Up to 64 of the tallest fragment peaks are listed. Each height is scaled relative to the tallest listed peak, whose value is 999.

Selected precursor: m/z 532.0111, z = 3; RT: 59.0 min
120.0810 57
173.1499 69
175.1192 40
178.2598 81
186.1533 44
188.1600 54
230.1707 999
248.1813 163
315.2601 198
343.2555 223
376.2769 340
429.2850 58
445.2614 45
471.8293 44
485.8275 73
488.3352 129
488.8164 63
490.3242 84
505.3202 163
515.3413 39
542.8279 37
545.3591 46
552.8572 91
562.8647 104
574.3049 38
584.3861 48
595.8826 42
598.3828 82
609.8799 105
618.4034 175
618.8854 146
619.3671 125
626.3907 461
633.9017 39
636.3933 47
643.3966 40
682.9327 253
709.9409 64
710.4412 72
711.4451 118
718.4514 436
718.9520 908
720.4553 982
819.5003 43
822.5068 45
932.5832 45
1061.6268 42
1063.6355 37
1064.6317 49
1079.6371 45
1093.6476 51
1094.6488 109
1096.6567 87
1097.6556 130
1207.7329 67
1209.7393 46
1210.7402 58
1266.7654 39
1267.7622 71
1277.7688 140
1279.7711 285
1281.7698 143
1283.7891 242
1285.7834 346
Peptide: [+229.1629]-IFEK[+229.1629]LEK[+229.1629]
P(correct): 0.99
Mods: a TMT 6/10/11-plex tag on the N-terminus, a TMT 6/10/11-plex tag on K4 and a TMT 6/10/11-plex tag on K7
Molecular formula: C67[13C]12H131N12[15N]3O18
Calculated mass: 1593.0110 Da
Mass error: +0.3 ppm
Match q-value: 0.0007
Neutral mass: 1593.011 Da
Interpreted peaks:
imm(F)	120.0810
intact tag	230.1707
a1	315.2601
b1	343.2555
y1	376.2769
y4^2	488.3352
b4^2	488.8164
b2	490.3242
y2	505.3202
b5^2	545.3591
y5^2	552.8572
b6^2	609.8799
y3	618.4034
b3	619.3671
y6^2	626.3907

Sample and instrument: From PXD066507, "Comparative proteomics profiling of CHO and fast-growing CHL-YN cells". The biological material was derived from Cricetulus griseus. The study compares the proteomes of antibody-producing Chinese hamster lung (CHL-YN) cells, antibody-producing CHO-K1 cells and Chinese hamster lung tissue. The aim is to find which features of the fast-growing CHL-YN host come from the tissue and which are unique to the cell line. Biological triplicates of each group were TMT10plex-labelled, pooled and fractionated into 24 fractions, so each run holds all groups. The sample: tmt channels: CHO-K1-IgG cells, CHL-YN-IgG cells, lung tissue (triplicates); fraction: 24. Protein digestion was performed with trypsin. Spectra were recorded on Orbitrap Fusion Lumos using HCD fragmentation.